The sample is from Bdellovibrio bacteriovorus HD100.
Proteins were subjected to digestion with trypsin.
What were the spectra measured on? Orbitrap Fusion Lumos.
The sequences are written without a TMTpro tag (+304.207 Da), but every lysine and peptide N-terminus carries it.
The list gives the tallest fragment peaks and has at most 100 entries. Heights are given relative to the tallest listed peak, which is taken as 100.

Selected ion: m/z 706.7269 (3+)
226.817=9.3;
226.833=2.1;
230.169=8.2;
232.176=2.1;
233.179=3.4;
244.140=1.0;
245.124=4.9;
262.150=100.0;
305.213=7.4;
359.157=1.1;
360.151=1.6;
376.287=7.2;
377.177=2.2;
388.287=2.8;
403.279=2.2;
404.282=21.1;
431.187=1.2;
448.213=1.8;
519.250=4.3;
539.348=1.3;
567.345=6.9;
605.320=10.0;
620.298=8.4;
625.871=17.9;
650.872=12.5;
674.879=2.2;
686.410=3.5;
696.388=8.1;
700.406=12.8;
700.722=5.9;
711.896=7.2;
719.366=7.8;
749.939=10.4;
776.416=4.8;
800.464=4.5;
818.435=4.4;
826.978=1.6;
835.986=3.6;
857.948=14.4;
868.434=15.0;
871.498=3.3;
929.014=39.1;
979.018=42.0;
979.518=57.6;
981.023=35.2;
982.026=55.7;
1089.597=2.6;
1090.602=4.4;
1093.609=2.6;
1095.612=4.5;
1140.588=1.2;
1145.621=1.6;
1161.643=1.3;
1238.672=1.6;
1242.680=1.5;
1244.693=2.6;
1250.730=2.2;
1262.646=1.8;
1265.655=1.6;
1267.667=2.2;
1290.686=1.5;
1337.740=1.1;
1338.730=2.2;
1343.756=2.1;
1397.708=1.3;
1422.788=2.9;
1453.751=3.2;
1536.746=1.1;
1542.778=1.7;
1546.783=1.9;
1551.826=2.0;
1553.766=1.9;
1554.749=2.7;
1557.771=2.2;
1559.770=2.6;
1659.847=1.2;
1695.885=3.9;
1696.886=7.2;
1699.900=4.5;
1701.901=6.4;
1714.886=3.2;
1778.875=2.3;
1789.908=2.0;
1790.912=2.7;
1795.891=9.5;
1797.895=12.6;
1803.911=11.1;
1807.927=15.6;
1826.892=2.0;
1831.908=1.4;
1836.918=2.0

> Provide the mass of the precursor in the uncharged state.
It is 2117.159 Da, since (m/z − 1.00728) × 3 gives that value.

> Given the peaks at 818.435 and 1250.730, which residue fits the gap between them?
That is a gap of 432.295, so it matches lysine (K) with a TMTpro tag (residue mass 432.302).

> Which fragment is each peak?
262.150,y2
929.014,b12++
404.282,b1
625.871,y9++
868.434,b5
857.948,y13++
700.406,b7++
650.872,b6++
749.939,b8++
620.298,y6
696.388,b3
719.366,y7
305.213,whole tag
1696.886,y13-H2O
376.287,a1
711.896,y11++
567.345,b2
700.722,parent-H2O+++
245.124,y2-NH3
776.416,y12++
800.464,b9++
818.435,y8
519.250,y5
835.986,b10++
871.498,b11++
1714.886,y13
1422.788,y11
377.177,y3
1250.730,y9
1551.826,y12
448.213,y4
826.978,b10-H2O++
360.151,y3-NH3
539.348,a2
431.187,y4-NH3
359.157,int. TAAD
244.140,y2-H2O

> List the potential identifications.
VYEGDKVVTAADSR [99%]

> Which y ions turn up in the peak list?
y2, y3, y4, y5, y6, y7, y8, y9, y11, y12 and y13.

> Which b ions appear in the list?
b1, b2, b3, b5, b6, b7, b8, b9, b10, b11 and b12.

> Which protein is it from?
FecR protein domain-containing protein (Bd2642, Q6MJX4), residues 50 to 63.